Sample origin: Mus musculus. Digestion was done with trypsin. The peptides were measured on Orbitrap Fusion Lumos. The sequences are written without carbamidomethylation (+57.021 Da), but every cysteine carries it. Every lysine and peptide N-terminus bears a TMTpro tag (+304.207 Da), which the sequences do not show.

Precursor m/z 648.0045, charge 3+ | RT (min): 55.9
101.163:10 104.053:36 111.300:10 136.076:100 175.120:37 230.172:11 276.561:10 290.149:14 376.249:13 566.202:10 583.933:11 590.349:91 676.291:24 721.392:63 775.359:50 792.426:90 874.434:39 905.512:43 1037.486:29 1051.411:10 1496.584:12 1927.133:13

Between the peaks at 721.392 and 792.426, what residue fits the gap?
The residue mass of alanine (A) is 71.037, which matches the gap of 71.034.

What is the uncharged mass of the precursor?
1940.992 Da, from (m/z − 1.00728) × 3.

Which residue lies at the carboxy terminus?
Arginine (R).

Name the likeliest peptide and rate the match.
- AVDMALYVVEQEDR - 0.99

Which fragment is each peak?
104.053 → imm. M
136.076 → imm. Y
175.120 → y1
290.149 → y2
376.249 → b1
590.349 → b3
676.291 → y5
721.392 → b4
775.359 → y6
792.426 → b5
874.434 → y7
905.512 → b6
1037.486 → y8

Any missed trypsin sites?
Missed cleavages: none.

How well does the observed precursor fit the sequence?
m/z (calc) = 648.0019; error = +4.0 ppm.